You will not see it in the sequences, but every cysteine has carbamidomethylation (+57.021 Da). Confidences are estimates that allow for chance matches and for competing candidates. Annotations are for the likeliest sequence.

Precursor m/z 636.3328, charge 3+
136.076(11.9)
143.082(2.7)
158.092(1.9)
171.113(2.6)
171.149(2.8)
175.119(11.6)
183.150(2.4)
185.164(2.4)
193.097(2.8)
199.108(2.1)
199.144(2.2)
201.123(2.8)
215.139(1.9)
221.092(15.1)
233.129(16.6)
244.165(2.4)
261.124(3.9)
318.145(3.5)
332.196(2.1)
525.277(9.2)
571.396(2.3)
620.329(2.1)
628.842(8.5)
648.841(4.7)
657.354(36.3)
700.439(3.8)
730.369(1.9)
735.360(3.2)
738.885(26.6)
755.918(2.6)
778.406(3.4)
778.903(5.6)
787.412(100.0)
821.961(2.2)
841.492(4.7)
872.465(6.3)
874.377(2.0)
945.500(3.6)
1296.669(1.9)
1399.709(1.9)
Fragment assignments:
ion	m/z
y1	175.119
y5	571.396
y6	700.439
y11²⁺	628.842
y12²⁺	657.354
y13²⁺	738.885
y14²⁺	787.412
y14³⁺	525.277
y16²⁺	872.465
b2	221.092
y1-NH3	158.092
y11-NH3²⁺	620.329
y12-NH3	1296.669
y12-NH3²⁺	648.841
y14-H2O²⁺	778.406
y14-NH3²⁺	778.903
a2	193.097
internal-GI	171.113
internal-PY-CO	233.129
internal-PY	261.124
internal-PYG	318.145
imm. Y	136.076
Candidate: YGIPYGPGMRDELVLAR (secure)
Modifications: none; Matched intensity: 86%; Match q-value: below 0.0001; Source protein: UDP-glucose 4-epimerase (FRAAL0508, Q0RTB8); Position in protein: 153-169; Residues the ladder does not order: P7-D11, L13-A16

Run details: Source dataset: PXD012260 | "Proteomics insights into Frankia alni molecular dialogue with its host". Source organism: Frankia alni ACN14a. Sample conditions: strain: ACN14a. Digestion enzyme: trypsin. Spectrometer: Q Exactive.